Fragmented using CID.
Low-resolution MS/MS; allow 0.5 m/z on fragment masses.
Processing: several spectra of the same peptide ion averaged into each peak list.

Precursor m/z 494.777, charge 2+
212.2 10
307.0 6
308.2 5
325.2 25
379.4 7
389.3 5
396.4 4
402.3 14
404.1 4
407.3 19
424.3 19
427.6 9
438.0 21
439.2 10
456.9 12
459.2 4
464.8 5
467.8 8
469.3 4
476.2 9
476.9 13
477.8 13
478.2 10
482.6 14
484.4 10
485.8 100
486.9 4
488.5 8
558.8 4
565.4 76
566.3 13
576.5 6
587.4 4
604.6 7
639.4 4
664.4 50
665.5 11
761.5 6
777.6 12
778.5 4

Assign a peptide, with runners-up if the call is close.
1. NPLVYPSAK | 0.99

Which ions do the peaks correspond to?
b_2 (212.2), b_3 (325.2), y_7 2+ (389.3), a_4 (396.4), y_4 (402.3), b_4-NH3 (407.3), b_4 (424.3), y_8 2+ (438.0), p-H2O 2+ (485.8), y_5 (565.4), y_5 M+1 (566.3), b_5 (587.4), y_6 (664.4), y_6 M+1 (665.5), y_7 (777.6), y_7 M+1 (778.5)

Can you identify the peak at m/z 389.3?
m/z 389.3 is assigned as y_7 2+, that is, the last 7 residues (LVYPSAK), charge 2+.